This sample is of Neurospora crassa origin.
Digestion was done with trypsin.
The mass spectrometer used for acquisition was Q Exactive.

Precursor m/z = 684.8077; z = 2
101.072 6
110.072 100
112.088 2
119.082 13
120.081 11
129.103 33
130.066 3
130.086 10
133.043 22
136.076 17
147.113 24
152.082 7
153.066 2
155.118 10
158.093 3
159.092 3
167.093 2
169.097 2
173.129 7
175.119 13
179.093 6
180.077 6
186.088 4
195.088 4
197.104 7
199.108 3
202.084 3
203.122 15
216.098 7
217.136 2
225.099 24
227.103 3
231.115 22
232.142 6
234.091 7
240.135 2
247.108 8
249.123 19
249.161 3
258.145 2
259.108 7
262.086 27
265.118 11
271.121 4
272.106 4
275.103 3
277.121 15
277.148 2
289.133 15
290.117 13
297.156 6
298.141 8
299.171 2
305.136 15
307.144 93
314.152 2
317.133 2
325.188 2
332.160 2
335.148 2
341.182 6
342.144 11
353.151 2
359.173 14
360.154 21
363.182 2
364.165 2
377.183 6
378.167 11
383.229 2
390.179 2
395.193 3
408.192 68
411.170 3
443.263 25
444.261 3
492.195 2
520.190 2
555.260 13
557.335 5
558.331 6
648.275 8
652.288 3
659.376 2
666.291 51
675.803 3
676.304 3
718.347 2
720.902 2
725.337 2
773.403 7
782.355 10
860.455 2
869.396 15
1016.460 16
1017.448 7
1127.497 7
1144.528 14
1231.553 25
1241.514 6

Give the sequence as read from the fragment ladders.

The precursor's neutral mass is 1367.601 Da, given m/z 684.8077 and charge 2+.

y ions, from the C-terminus, starting at water plus a proton (19.018):
y1 175.119: +156.101 = R
y2 232.142: +57.023 = G
y3 363.182: +131.040 = M
y? 725.337: +362.155 = a gap, not read here
y? 782.355: +57.018 = G
y? 869.396: +87.041 = S
y? 1016.460: +147.064 = F
y? 1144.528: +128.068 = Q
y? 1231.553: +87.025 = S
Final y -> MH+: 137.06 = H

b series, reading in from the N-terminus, initial value a proton (1.007):
b2 225.099: +224.092 = a gap that may be H + S (this step gives no order)
b3 353.151: +128.052 = Q

So far the sequence reads HSQFSG(362.155 Da)MGR, with masses in place of the unread parts.

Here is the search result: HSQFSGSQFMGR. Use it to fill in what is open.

- SQF: calculated 362.159, observed 362.155
Calculated mass 1367.604 Da; observed 1367.601 Da.

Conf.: secure
Fragment assignments: {"101.072": "Imm-Q", "110.072": "Imm-H", "112.088": "Imm-R-NH3", "120.081": "Imm-F", "158.093": "y1-NH3", "175.119": "y1", "197.104": "a2", "225.099": "b2", "232.142": "y2", "335.148": "b3-H2O", "353.151": "b3", "360.154": "int(SGSQ)", "363.182": "y3", "675.803": "p-H2O++", "676.304": "p-NH3++", "725.337": "y6", "782.355": "y7", "869.396": "y8", "1016.460": "y9", "1127.497": "y10-NH3", "1144.528": "y10", "1231.553": "y11"}